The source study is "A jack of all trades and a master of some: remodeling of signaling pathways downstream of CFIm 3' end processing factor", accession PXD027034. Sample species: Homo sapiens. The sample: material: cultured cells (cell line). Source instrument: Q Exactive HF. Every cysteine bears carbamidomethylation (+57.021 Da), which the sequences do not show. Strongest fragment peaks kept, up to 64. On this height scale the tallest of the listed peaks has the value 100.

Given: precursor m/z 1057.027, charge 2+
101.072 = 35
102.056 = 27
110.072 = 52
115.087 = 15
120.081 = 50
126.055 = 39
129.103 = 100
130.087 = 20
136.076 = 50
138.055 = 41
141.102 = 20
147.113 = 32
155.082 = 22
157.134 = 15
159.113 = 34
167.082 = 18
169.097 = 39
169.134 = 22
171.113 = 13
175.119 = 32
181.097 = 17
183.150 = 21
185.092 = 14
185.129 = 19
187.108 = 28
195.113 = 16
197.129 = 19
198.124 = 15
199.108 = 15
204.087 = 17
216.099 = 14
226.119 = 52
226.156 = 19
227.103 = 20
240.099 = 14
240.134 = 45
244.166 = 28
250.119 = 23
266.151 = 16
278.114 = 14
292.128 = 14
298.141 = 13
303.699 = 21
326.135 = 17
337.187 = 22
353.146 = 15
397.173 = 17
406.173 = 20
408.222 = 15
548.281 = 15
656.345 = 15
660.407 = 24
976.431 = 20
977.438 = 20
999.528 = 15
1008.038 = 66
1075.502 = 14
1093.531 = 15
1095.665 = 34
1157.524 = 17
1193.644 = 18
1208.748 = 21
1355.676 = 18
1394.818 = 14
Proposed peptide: unidentified
Neutral mass: 2112.039 Da